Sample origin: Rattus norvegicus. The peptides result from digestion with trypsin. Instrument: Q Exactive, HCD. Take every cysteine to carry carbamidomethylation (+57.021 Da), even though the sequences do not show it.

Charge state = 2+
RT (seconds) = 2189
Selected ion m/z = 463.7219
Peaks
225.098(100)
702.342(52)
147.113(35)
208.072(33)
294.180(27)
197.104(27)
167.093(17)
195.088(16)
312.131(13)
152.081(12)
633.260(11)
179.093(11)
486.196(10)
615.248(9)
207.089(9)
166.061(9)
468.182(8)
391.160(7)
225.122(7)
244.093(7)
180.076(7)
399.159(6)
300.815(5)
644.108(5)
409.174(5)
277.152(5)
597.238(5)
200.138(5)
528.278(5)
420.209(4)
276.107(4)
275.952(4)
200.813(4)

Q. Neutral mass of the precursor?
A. A neutral mass of 925.429 Da follows from (m/z − 1.00728) × 2.

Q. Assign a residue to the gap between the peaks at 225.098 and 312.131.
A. Gap of 87.033 observed, consistent with residue mass 87.032 for serine (S).

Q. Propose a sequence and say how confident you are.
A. SHSSSFFK
Conf.: 0.99

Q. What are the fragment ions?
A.
147.113  y1
197.104  a2
207.089  b2-H2O
225.098  b2
277.152  y2-NH3
294.180  y2
312.131  b3
399.159  b4
420.209  y7^2
468.182  b5-H2O
486.196  b5
528.278  y4
615.248  b6-H2O
633.260  b6
702.342  y6